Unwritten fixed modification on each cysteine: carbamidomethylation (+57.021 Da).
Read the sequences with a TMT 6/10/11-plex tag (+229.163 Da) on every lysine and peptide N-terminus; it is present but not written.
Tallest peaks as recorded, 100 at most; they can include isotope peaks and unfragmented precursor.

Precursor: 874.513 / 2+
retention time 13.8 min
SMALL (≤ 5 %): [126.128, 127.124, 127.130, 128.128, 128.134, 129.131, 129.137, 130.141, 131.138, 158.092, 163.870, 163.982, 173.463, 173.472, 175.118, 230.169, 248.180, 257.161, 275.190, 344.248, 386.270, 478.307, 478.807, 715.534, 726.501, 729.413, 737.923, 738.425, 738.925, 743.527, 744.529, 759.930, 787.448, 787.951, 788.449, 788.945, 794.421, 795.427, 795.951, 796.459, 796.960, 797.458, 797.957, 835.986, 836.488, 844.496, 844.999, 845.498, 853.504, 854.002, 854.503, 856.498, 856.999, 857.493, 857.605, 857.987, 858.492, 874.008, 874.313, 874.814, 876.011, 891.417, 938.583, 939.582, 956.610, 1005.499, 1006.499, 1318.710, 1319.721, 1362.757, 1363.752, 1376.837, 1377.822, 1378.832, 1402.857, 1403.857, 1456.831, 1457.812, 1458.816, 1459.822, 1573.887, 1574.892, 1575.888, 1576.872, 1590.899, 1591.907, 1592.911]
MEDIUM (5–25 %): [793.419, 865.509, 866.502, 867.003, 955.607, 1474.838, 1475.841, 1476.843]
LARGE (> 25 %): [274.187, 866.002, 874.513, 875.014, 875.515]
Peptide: RKPDFIGSDVR
Confidence: 0.99
Mods: only the fixed ones | Elemental formula: C72[13C]8H132N20[15N]2O21 | Bonds covered: 5 of 10 | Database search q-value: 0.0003 | Protein: mitochondrial processing peptidase (CTHT_0055060, G0SBW8) | Protein's organism: Chaetomium thermophilum
Fragment annotation: y(1) +R = 175.118, y(2) +V = 274.187, y(7) = 793.419, y(9) +PD = 1005.499, y(10) +K = 1362.757, b(1) +R = 386.270, b(2) +K = 743.527, b(4) +PD = 955.607, b(9) = 1474.838, b(9)²⁺ = 737.923, y(1)-NH3 = 158.092, y(2)-NH3 = 257.161, y(8)-NH3 = 891.417, b(2)-NH3 = 726.501, b(4)-NH3 = 938.583, b(9)-H2O = 1456.831, b(9)-NH3 = 1457.812, b(9)-NH3²⁺ = 729.413, a(2) = 715.534, precursor-H2O²⁺ = 865.509, precursor-NH3²⁺ = 866.002, precursor²⁺ = 874.513, tag ion = 230.169, reporter ion = 126.128, reporter ion = 127.124, reporter ion = 127.130, reporter ion = 128.128, reporter ion = 128.134, reporter ion = 129.131, reporter ion = 129.137, reporter ion = 130.141, reporter ion = 131.138, y(2) iso1 = 275.190, b(9)²⁺ iso1 = 738.425, b(9)²⁺ iso2 = 738.925, b(2) iso1 = 744.529, y(7) iso1 = 794.421, y(7) iso2 = 795.427, precursor-NH3²⁺ iso1 = 866.502, precursor-NH3²⁺ iso2 = 867.003, precursor²⁺ iso1 = 875.014, precursor²⁺ iso2 = 875.515, precursor²⁺ iso3 = 876.011, b(4)-NH3 iso1 = 939.582, b(4) iso1 = 956.610, y(9) iso1 = 1006.499, y(10) iso1 = 1363.752, b(9)-NH3 iso1 = 1458.816, b(9)-NH3 iso2 = 1459.822, b(9) iso1 = 1475.841, b(9) iso2 = 1476.843

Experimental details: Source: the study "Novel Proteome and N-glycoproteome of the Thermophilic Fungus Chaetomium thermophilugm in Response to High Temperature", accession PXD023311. The sample was sourced from Thermochaetoides thermophila. The enzyme used for digestion was trypsin. Spectra were recorded on Q Exactive Plus using HCD fragmentation.